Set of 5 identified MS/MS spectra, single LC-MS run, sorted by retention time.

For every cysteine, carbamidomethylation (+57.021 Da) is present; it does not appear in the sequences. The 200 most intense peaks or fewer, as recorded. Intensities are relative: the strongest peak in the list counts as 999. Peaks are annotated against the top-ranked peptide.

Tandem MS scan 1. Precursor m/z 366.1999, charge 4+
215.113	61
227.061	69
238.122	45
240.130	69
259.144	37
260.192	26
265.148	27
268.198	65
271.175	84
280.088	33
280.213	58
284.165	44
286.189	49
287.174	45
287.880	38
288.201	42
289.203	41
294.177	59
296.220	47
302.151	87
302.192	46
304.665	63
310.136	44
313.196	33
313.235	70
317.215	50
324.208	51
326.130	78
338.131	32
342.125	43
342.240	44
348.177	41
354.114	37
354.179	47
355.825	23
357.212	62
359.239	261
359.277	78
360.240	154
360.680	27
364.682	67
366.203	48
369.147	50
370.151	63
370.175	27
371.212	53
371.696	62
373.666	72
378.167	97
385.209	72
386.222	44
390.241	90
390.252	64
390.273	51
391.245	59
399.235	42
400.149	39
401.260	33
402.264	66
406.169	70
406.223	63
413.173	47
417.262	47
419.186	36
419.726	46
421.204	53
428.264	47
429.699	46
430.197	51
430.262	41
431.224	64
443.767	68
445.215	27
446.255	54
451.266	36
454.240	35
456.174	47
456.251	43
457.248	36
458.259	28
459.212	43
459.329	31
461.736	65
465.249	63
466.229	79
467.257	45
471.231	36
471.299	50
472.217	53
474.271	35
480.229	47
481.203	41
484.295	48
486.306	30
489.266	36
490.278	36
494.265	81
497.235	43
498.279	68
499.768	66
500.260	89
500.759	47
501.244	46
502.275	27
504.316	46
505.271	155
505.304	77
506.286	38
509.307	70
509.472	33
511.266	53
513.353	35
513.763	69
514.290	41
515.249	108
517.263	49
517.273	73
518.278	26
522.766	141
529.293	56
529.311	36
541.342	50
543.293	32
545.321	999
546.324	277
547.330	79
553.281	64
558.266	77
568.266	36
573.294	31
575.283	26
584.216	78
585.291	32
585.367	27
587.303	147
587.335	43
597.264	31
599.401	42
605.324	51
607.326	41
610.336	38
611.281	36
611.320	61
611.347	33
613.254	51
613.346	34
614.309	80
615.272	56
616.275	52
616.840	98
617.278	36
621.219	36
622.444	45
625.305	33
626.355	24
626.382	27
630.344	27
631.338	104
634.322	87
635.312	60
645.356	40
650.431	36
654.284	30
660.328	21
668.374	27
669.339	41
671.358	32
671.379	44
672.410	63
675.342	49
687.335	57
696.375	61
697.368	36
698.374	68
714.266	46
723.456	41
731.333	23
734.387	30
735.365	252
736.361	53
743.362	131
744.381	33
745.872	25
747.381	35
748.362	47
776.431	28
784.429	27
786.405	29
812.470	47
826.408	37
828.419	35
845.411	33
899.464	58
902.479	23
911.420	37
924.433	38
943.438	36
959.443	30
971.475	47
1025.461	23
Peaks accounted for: y3+ +SKR at 390.241, y4+ +D at 505.271, y5+ +E at 634.322, y6+ +T at 735.365, y9++ +IAW at 553.281, b3+ +IKD at 357.212, b5+ +IA at 541.342, b5++ at 271.175, y2-NH3+ at 286.189, b7-NH3++ at 406.223
Best hit: IKDIAWTEDSKR
P(correct): 90%
Close rivals: none
Molecular formula: C64H104N18O21 | Precursor error: +5.6 ppm | Measured neutral mass: 1460.770 Da | Residues the ladder does not order: I1-D3, I4-A5, S10-R12

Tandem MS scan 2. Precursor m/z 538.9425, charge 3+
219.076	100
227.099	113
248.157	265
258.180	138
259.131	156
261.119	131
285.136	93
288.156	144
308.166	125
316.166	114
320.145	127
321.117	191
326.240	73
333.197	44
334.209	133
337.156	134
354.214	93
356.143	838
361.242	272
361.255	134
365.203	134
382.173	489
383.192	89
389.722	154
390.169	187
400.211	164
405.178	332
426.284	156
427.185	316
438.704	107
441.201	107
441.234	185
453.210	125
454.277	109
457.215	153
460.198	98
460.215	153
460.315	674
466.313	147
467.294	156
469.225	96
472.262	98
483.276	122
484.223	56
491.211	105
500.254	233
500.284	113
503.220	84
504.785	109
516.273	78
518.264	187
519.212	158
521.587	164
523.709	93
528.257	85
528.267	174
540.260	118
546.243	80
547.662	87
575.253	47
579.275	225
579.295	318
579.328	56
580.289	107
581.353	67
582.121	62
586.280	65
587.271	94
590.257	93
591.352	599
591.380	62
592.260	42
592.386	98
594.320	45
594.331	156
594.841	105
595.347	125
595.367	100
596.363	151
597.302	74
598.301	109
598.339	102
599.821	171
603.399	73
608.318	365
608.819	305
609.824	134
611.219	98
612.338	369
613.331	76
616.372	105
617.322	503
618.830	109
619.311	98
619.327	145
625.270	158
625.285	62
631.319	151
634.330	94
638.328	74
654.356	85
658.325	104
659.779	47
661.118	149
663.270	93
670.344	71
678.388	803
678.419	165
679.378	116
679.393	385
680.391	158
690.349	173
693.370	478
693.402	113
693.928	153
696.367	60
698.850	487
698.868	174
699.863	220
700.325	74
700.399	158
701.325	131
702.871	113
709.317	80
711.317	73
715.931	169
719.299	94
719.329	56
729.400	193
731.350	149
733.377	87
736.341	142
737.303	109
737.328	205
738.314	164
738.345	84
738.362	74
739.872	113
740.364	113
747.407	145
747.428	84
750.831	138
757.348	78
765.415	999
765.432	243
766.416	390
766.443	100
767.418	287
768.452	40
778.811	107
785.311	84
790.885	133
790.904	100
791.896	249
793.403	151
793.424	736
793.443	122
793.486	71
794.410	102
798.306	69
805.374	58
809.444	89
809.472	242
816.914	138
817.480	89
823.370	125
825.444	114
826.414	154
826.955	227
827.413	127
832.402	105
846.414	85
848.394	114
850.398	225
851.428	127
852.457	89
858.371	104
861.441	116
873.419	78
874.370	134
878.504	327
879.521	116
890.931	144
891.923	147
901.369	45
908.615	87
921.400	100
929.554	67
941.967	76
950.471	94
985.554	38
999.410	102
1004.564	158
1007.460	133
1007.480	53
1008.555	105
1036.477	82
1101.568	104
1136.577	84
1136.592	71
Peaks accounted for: y2+ +TK at 248.157, y3+ +L at 361.242, y4+ +V at 460.315, y5+ +M at 591.352, y6+ +S at 678.388, y7+ +S at 765.415, y8+ +I at 878.504, y10+ +EE at 1136.577, y11++ +P at 617.322, y12++ +Y at 698.850, b3+ +AFY at 382.173, b6+ +PEE at 737.328, b7+ +I at 850.398, y7-H2O+ at 747.407, y11-H2O++ at 608.318, y12-NH3++ at 690.349, b5-H2O+ at 590.257, b6-H2O+ at 719.299, b7-H2O+ at 832.402, a6+ at 709.317, int ISS at 288.156, int PEE at 356.143, int SSMV at 405.178, int PEEI at 469.225, y11-H2O++ iso1 at 608.819, y6+ iso1 at 679.393, y6+ iso2 at 680.391, y7+ iso1 at 766.416, y7+ iso2 at 767.418
Best hit: AFYPEEISSMVLTK
P(correct): 99%
Close rivals: none
Molecular formula: C74H115N15O23S | Precursor error: +2.8 ppm | Measured neutral mass: 1613.806 Da | Residues the ladder does not order: A1-F2, T13-K14

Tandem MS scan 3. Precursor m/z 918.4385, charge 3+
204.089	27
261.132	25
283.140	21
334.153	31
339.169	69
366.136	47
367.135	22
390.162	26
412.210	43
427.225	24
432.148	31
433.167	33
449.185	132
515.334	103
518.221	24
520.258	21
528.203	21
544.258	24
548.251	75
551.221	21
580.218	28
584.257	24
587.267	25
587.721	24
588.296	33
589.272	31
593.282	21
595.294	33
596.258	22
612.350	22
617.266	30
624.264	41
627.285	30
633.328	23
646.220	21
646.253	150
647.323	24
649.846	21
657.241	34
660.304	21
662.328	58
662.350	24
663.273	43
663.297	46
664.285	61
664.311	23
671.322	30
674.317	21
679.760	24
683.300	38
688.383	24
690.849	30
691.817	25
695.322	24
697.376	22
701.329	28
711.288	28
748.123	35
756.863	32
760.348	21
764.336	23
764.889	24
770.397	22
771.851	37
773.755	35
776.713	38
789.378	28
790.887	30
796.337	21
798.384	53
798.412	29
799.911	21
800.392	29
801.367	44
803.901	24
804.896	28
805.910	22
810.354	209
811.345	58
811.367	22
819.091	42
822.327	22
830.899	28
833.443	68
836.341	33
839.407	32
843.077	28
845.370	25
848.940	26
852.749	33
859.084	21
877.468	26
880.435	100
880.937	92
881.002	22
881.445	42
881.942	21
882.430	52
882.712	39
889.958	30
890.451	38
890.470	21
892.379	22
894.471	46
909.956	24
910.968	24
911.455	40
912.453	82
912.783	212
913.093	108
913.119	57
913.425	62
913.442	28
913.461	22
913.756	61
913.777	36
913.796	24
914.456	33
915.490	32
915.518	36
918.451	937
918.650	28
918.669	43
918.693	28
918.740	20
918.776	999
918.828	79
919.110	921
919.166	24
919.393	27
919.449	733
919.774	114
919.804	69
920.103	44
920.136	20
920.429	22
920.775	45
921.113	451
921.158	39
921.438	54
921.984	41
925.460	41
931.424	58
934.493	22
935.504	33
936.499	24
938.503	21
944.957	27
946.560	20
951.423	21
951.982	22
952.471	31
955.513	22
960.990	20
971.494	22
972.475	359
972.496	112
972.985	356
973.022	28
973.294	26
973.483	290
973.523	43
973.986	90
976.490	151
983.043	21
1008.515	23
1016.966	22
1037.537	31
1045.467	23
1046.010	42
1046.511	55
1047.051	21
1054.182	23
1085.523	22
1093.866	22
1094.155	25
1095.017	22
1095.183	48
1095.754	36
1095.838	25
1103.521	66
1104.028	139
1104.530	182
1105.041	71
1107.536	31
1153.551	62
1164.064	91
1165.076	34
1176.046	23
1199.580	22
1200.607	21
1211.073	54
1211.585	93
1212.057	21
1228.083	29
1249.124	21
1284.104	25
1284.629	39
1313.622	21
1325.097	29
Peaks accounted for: y4+ at 515.334, y16++ at 880.435, y18++ +PS at 972.475, y19++ +F at 1046.010, y20++ +D at 1103.521, y23++ +FDV at 1284.104, b2+ +WF at 334.153, b3+ +D at 449.185, b4+ +V at 548.251, b5+ +D at 663.273, b6+ +F at 810.354, b12++ at 691.817, y20-NH3++ at 1095.017, a4+ at 520.258, int PSPG at 339.169, y16++ iso1 at 880.937, y16++ iso2 at 881.445, y16++ iso3 at 881.942, y18++ iso1 at 972.985, y18++ iso2 at 973.483, y18++ iso3 at 973.986, y19++ iso1 at 1046.511, y20++ iso1 at 1104.028, y20++ iso2 at 1104.530, y20++ iso3 at 1105.041
Best hit: WFDVDFPSPGPHGGDFETYSNILR
P(correct): 90%
Close rivals: none
Molecular formula: C128H173N31O38 | Precursor error: +13.8 ppm | Measured neutral mass: 2752.294 Da | Residues the ladder does not order: P7-S8, P9-H12, G13-S20, N21-R24

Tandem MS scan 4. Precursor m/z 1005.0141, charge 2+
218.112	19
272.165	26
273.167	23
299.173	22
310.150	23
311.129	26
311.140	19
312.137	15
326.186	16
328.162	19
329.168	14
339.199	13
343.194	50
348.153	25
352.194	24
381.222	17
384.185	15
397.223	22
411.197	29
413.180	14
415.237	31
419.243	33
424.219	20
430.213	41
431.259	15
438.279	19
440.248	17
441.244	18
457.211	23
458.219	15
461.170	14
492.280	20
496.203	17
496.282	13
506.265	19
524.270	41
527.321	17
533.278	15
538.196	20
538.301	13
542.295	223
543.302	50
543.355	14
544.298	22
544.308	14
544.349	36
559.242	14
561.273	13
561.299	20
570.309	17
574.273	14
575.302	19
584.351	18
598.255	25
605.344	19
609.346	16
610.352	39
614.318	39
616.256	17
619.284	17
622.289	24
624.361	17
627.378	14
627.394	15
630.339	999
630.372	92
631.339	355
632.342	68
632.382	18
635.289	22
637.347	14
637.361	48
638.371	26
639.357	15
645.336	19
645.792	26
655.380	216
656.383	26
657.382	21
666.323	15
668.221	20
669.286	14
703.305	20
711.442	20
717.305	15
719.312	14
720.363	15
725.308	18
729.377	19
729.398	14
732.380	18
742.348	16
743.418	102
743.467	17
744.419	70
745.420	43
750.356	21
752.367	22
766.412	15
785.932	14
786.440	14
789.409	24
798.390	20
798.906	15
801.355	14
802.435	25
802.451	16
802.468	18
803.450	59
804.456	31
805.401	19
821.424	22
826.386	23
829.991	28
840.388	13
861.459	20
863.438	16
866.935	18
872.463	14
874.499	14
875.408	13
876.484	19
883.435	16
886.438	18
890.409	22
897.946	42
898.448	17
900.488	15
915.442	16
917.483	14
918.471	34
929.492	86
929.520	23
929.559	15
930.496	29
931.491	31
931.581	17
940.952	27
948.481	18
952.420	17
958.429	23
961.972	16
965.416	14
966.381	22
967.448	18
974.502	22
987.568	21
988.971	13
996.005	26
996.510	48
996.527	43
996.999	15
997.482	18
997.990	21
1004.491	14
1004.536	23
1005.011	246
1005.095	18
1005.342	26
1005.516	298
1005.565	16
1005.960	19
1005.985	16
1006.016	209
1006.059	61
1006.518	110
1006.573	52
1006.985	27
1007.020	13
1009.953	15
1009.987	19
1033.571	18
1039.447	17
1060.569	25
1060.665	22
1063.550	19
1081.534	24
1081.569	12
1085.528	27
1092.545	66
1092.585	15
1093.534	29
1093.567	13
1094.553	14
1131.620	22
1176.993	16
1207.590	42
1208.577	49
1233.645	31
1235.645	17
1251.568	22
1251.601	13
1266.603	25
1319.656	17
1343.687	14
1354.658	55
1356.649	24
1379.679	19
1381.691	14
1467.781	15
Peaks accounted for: y3+ +FPR at 419.243, y4+ +N at 533.278, y5+ +P at 630.339, y6+ +I at 743.418, y7+ +E at 872.463, y8+ +G at 929.492, y9+ +Y at 1092.545, y10+ +D at 1207.590, y11+ +F at 1354.658, y13++ +QI at 798.390, y15++ +QA at 897.946, y16++ +T at 948.481, b3+ +LTQ at 343.194, b5+ +AQ at 542.295, b6+ +I at 655.380, b7+ +F at 802.435, b8+ +D at 917.483, b11+ +YGE at 1266.603, b12+ +I at 1379.679, b6-H2O+ at 637.361, prec-H2O++ at 996.005, prec-NH3++ at 996.510, prec++ at 1005.011, int QAQ at 328.162, int QAQI at 441.244, b5+ iso1 at 543.302, b5+ iso2 at 544.308, y5+ iso1 at 631.339, y5+ iso2 at 632.342, b6+ iso1 at 656.383, b6+ iso2 at 657.382, y6+ iso1 at 744.419, y6+ iso2 at 745.420, y15++ iso1 at 898.448, y8+ iso1 at 930.496, y8+ iso2 at 931.491, prec++ iso1 at 1005.516
Best hit: LTQAQIFDYGEIPNFPR
P(correct): 99%
Close rivals: none
Molecular formula: C93H137N23O27 | Precursor error: +4.1 ppm | Protein match: Purine nucleoside phosphorylase (PNP, P00491) | Location: 42-58 | Measured neutral mass: 2008.014 Da | Residues the ladder does not order: F15-R17

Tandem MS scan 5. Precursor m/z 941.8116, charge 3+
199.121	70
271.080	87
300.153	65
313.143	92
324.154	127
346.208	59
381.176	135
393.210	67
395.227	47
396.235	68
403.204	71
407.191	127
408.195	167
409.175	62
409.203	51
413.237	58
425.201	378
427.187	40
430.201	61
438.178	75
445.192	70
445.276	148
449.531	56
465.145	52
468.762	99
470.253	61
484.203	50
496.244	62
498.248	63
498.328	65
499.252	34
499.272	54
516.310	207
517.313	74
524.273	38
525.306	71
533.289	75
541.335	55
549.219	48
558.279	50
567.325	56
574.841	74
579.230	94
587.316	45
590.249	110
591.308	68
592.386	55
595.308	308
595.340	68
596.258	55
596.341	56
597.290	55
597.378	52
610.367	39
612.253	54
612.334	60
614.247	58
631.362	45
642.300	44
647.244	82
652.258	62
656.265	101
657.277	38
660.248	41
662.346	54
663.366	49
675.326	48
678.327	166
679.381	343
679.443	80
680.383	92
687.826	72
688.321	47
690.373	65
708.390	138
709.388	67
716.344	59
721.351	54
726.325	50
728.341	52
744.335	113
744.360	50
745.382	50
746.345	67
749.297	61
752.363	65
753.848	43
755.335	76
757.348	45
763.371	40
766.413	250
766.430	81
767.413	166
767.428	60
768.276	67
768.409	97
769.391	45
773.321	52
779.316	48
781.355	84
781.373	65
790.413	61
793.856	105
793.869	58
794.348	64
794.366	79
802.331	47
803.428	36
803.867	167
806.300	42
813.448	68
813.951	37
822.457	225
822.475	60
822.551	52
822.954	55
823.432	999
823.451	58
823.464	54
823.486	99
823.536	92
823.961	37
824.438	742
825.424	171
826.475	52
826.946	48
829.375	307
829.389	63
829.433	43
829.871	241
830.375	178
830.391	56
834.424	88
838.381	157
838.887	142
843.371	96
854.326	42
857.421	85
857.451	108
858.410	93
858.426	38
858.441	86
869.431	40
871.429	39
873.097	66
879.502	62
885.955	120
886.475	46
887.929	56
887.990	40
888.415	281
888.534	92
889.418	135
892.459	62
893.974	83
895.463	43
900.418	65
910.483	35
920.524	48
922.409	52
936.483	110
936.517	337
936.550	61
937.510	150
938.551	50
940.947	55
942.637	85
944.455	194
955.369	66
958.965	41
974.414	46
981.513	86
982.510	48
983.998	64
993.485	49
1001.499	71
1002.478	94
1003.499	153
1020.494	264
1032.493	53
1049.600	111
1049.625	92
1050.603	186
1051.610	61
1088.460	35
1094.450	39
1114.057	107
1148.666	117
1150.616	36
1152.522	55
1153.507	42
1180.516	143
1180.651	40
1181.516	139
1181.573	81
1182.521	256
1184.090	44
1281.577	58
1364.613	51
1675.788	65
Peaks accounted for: y3+ +QAK at 346.208, y4+ +V at 445.276, y5+ +A at 516.310, y6+ +Y at 679.381, y7+ +S at 766.413, y8+ +G at 823.432, y9+ +L at 936.517, y9++ at 468.762, y10+ +L at 1049.600, y10++ at 525.306, y11+ +V at 1148.666, y11++ at 574.841, y12++ +A at 610.367, y16++ at 822.457, y18++ +YC at 983.998, b3+ +EGI at 300.153, b4+ +L at 413.237, b7+ +SDE at 744.335, b8+ +I at 857.421, b9+ +Y at 1020.494, b10+ +C at 1180.516, y6-NH3+ at 662.346, y16-H2O++ at 813.448, y17-NH3++ at 893.974, b4-H2O+ at 395.227, b6-H2O+ at 597.290, b7-H2O+ at 726.325, b9-H2O+ at 1002.478, a7+ at 716.344, a8+ at 829.433, a10+ at 1152.522, int PPE at 324.154, int PPET at 425.201, int LSDE at 445.192, int PPETA at 496.244, int PPETAV at 595.308, y5+ iso1 at 517.313, y6+ iso1 at 680.383, y7+ iso1 at 767.413, y7+ iso2 at 768.409, y16-H2O++ iso1 at 813.951, y16++ iso1 at 822.954, y16++ iso2 at 823.451, b8+ iso1 at 858.426, b10+ iso1 at 1181.516
Best hit: EGILSDEIYCPPETAVLLGSYAVQAK
P(correct): 99%
Close rivals: none
Molecular formula: C126H199N29O42S | Precursor error: +2.9 ppm | Protein match: Ezrin (EZR, P15311) | Location: 108-133 | Measured neutral mass: 2822.413 Da | Residues the ladder does not order: E1-I3, S5-E7, P11-T14, Q24-K26

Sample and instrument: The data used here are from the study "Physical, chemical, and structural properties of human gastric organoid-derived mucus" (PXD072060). Species in the dataset: Homo sapiens and Sus scrofa domesticus. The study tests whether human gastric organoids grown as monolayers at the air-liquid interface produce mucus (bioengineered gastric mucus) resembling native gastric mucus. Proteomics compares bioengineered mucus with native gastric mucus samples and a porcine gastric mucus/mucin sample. The protease used was trypsin. For these measurements the instrument was Bruker Daltonics timsTOF series.